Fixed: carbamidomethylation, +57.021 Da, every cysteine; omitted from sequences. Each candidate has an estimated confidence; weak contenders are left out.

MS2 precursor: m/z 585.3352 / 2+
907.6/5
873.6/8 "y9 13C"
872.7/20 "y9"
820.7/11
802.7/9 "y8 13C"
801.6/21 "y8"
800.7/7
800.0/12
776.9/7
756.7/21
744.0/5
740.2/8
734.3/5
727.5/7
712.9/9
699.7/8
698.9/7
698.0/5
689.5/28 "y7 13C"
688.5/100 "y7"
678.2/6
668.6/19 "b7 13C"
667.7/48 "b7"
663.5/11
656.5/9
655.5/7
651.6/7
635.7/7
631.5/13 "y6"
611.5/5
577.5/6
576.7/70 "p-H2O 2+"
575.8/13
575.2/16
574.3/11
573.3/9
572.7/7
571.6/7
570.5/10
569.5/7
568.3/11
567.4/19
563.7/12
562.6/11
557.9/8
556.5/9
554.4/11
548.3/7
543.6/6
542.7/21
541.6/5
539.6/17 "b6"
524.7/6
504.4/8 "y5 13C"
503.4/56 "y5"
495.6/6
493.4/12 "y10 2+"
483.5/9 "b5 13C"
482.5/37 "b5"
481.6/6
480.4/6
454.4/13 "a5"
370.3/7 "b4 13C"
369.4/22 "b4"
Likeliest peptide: ALIALGQPSSGR (0.99)
PTMs: none | Theoretical neutral mass: 1168.6564 Da | Mass error: -0.5 ppm | Share of listed intensity explained: 56% | Backbone bonds with an ion: 6 of 11 | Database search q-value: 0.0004 | Protein match: DUF1995 domain-containing protein (SELMODRAFT_429956, D8T7W0) | Protein's organism: Selaginella moellendorffii | Observed mass: 1168.656 Da | Order not shown by the fragments: A1-L2, P8-R12

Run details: The sample originates from Selaginella moellendorffii. Conditions of this sample: run type: fraction series; material: green tissue; extract: native protein extract, size exclusion chromatography; fraction: SEC fraction 30. Proteolysis: trypsin. The instrument was Orbitrap Fusion Lumos. Fragment m/z values are accurate only to about 0.5.